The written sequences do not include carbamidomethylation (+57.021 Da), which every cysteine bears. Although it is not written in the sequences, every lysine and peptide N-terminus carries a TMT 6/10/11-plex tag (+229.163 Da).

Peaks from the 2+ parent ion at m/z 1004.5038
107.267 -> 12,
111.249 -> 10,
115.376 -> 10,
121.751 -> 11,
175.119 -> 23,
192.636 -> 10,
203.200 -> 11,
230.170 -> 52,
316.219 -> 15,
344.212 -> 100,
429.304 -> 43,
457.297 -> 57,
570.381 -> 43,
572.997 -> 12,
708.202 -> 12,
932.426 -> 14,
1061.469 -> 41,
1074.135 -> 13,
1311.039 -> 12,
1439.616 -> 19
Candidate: NILYVDESGNPECLR
ID confidence: 0.90
Modified residues: only the fixed ones; Elemental formula: C83[13C]4H139N22[15N]O29S; Theoretical neutral mass: 2006.9934 Da; Protein match: Ribosomal protein S6 kinase alpha-1 (RPS6KA1, Q15418); Taxon: Homo sapiens; Precursor neutral mass: 2006.993 Da; Specificity: one end was not made by the enzyme; Order taken from the database: Y4-D6, S8-L14
Assignments: 175.119 [y1]; 230.170 [tag ion]; 316.219 [a1]; 344.212 [b1]; 429.304 [a2]; 457.297 [b2]; 570.381 [b3]; 932.426 [y8]; 1061.469 [y9]

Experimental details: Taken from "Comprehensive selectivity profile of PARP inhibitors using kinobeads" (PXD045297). Sample from Homo sapiens. Conditions of this sample: material: lysate mix of HEK293, K-562, HepG2 cells and placenta; method: kinobeads pull-down, TMT labelled. The digest was prepared with trypsin.